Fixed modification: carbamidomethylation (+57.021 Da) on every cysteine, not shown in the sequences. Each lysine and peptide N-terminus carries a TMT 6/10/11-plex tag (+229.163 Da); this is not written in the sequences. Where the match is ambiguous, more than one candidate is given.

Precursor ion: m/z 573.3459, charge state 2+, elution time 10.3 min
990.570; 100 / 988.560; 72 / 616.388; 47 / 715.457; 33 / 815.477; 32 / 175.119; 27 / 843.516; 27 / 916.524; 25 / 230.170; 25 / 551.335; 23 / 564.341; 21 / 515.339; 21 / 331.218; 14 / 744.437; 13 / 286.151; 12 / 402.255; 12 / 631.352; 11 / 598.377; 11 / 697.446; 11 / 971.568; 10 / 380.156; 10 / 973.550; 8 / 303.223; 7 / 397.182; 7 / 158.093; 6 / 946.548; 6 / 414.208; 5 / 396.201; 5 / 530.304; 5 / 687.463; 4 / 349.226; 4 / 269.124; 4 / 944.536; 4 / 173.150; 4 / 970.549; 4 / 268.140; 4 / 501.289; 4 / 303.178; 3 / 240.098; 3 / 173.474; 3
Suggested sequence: TALTVQQR (confidence 0.99)
Molecular formula: C46[13C]4H89N14[15N]O15
Mass error: +0.5 ppm
Share of listed intensity explained: 55%
Cleavages seen: 7 of 7
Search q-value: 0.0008
Residues the ladder does not order: none
Peak assignments:
- y1-NH3, 158.093
- y1, 175.119
- whole tag, 230.170
- y2-NH3, 286.151
- y2, 303.178
- a1, 303.223
- b1, 331.218
- b2, 402.255
- y3-NH3, 414.208
- b3, 515.339
- y4, 530.304
- precursor-H2O++, 564.341
- b4-H2O, 598.377
- b4, 616.388
- y5, 631.352
- a5, 687.463
- b5-H2O, 697.446
- b5, 715.457
- y6, 744.437
- y7, 815.477
- b6, 843.516
- b7, 971.568

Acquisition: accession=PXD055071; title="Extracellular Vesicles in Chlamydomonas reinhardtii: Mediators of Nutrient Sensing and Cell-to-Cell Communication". The sample analysed here came from Chlamydomonas reinhardtii. Sample details: material: extracellular vesicles from culture medium. Peptides were produced with trypsin as the protease. The instrument in this experiment was Orbitrap Fusion; ions were fragmented by HCD.